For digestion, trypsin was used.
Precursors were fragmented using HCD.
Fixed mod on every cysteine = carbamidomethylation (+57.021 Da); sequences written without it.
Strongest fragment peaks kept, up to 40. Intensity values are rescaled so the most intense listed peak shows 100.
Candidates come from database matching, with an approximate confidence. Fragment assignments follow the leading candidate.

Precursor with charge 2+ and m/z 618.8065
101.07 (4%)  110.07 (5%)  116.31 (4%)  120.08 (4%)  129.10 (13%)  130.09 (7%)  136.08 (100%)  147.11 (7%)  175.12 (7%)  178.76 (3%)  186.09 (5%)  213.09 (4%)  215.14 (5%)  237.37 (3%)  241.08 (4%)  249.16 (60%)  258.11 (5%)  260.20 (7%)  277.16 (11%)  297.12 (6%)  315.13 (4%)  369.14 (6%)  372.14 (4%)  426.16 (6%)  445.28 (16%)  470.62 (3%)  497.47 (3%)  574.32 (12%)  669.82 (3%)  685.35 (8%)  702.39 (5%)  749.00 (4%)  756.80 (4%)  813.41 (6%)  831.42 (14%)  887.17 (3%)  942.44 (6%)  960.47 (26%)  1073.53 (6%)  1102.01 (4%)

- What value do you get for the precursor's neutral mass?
  A neutral mass of 1235.598 Da follows from (m/z − 1.00728) × 2.

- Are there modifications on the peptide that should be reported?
  Yes. Mods: deamidation on Q4.

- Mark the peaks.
  147.11 (y(1)), 260.20 (y(2)), 445.28 (y(4)), 574.32 (y(5)), 702.39 (y(6)), 831.42 (y(7)), 960.47 (y(8)), 1073.53 (y(9)), 277.16 (b(2)), 129.10 (y(1)-H2O), 130.09 (y(1)-NH3), 685.35 (y(6)-NH3), 813.41 (y(7)-H2O), 942.44 (y(8)-H2O), 249.16 (a(2)), 186.09 (int GQ), 258.11 (int Q[Deamidated]Q), 297.12 (int QEG-H2O), 315.13 (int QEG), 101.07 (imm. Q), 136.08 (imm. Y)

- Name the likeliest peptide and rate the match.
  1. YLEQ[Deamidated]QEGQLK (confidence 0.98)

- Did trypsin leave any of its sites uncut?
  It has none.

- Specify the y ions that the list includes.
  y1, y2, y4, y5, y6, y7, y8 and y9.

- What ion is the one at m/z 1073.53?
  The ion observed at m/z 1073.53 is y(9). It represents the last 9 residues (LEQQEGQLK), charge 1+.

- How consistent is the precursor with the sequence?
  m/z calculated: 618.8090. Resulting error: -4.0 ppm.